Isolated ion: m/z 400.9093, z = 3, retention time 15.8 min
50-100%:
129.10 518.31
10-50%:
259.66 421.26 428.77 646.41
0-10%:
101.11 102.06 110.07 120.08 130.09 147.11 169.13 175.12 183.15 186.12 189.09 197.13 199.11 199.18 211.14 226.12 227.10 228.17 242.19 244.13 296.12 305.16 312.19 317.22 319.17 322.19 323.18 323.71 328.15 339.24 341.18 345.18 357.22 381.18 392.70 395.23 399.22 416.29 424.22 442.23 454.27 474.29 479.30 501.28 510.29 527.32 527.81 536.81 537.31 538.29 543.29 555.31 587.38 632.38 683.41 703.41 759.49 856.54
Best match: KDTPIKPVFR - 80%; alternatively KDTPLKPVFR - 15%
Leucine and isoleucine cannot be told apart here.
Measured neutral mass: 1199.706 Da
Matched peaks (first sequence): 518.31 = y4, 259.66 = y4^2, 421.26 = y3, 646.41 = y5, 428.77 = y7^2, 322.19 = y2, 175.12 = y1, 183.15 = internal PI-28, 527.32 = a5, 395.23 = p-17^3, 537.31 = b5-18, 555.31 = b5, 169.13 = internal PV-28, 501.28 = y4-17, 536.81 = y9^2, 479.30 = y8^2, 345.18 = b3, 211.14 = internal PI, 197.13 = internal PV, 856.54 = y7, 305.16 = y2-17, 199.11 = internal TP, 244.13 = b2, 323.71 = y5^2, 538.29 = b5-17, 339.24 = internal PIK, 527.81 = y9-18^2, 759.49 = y6, 442.23 = b4, 227.10 = b2-17, 683.41 = b6, 424.22 = b4-18, 312.19 = internal TPI, 242.19 = internal IK, 120.08 = imm F, 226.12 = b2-18, 101.11 = a1

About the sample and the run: Species in the dataset: Nitratidesulfovibrio vulgaris str. Hildenborough and Methanococcus maripaludis S2. Sample conditions: treatment: monoculture; material: whole cells; medium: CCMA medium, anaerobic, 37 °C; time: stationary phase. Protease for the digest: trypsin. Setup: Orbitrap Exploris 480, HCD.